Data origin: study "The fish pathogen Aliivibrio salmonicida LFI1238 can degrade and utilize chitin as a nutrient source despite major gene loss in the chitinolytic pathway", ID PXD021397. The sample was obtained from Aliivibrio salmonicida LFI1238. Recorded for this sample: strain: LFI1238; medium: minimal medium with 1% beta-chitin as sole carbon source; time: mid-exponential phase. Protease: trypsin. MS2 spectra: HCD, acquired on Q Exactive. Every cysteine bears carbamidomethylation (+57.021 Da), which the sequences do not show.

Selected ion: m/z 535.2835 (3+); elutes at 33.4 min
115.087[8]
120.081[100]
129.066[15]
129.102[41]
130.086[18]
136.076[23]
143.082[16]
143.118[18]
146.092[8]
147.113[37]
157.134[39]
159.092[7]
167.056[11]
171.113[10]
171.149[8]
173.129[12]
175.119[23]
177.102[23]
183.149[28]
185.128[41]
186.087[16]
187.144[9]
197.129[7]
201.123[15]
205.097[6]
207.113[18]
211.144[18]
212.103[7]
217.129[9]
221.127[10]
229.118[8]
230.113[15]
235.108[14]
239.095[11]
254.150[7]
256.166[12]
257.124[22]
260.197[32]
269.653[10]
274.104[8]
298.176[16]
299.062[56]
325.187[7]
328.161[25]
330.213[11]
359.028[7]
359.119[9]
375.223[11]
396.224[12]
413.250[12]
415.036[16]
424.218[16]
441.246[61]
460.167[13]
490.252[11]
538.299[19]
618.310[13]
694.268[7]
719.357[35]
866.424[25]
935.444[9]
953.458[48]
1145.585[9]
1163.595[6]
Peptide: IAAGQPLSFTQDDIK, secure
Molecular formula: C71H114N18O24 | Calculated mass: 1602.8253 Da | Precursor mass error: +2.1 ppm | From protein: Biotin carboxylase (accC, B6ENA2) | Protein positions: 315-329 | Protein's organism: Aliivibrio salmonicida | Precursor neutral mass: 1602.829 Da | Order not fixed by the main ion series: I1-A2, G4-Q5
Peak assignments: 147.113 (y_1) | 260.197 (y_2) | 375.223 (y_3) | 490.252 (y_4) | 618.310 (y_5) | 719.357 (y_6) | 866.424 (y_7) | 953.458 (y_8) | 1163.595 (y_10) | 185.128 (b_2) | 256.166 (b_3) | 441.246 (b_5) | 538.299 (b_6) | 129.102 (y_1-H2O) | 130.086 (y_1-NH3) | 935.444 (y_8-H2O) | 1145.585 (y_10-H2O) | 424.218 (b_5-NH3) | 157.134 (a_2) | 413.250 (a_5) | 115.087 (int(AA-CO)) | 129.066 (int(AG)) | 143.082 (int(AA)) | 173.129 (int(LS-CO)) | 183.149 (int(PL-CO)) | 186.087 (int(GQ)) | 201.123 (int(LS)) | 207.113 (int(SF-CO)) | 211.144 (int(PL)) | 212.103 (int(TQ-H2O)) | 229.118 (int(DI)) | 230.113 (int(TQ)) | 235.108 (int(SF)) | 257.124 (int(AGQ)) | 298.176 (int(PLS)) | 328.161 (int(AAGQ)) | 359.119 (int(QDD)) | 396.224 (int(GQPL)) | 460.167 (int(TQDD)) | 120.081 (Imm-F)